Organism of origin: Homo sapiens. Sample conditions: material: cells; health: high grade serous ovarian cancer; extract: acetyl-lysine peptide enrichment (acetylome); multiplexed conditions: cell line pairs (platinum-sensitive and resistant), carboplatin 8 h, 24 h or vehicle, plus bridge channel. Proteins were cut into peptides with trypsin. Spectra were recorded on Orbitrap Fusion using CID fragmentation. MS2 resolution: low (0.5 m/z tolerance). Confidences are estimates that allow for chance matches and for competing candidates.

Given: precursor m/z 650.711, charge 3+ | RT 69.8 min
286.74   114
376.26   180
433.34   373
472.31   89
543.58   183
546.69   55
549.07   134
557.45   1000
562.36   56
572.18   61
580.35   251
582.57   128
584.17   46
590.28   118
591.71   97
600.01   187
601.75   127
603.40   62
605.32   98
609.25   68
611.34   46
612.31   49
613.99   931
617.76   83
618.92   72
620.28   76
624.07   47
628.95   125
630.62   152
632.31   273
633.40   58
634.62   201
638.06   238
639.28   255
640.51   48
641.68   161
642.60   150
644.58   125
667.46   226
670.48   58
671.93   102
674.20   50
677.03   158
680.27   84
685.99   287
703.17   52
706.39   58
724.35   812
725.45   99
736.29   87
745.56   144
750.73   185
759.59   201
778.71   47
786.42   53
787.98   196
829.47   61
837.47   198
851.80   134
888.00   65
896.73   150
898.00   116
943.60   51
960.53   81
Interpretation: (+229.16)-RADSVANK(+42.01)LGSFGK(+229.16) [0.99]
Modified residues: a TMT 6/10/11-plex tag on the N-terminus, acetylation on K8 and a TMT 6/10/11-plex tag on K14
Explained intensity: 53%
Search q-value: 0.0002
Taxon: Homo sapiens
Measured neutral mass: 1949.111 Da
Stretches of unproven order: R1-D3, S4-A6
Labelled peaks:
m/z 376.26: y1
m/z 433.34: y2
m/z 580.35: y3
m/z 667.46: y4
m/z 724.35: y5
m/z 837.47: y6
m/z 572.18: b3
m/z 286.74: b3^2
m/z 829.47: b6
m/z 943.60: b7
m/z 472.31: b7^2
m/z 557.45: b8^2
m/z 613.99: b9^2
m/z 685.99: b11^2
m/z 759.59: b12^2
m/z 787.98: b13^2
m/z 562.36: y3-H2O
m/z 706.39: y5-H2O
m/z 677.03: b11-H2O^2
m/z 725.45: y5 iso1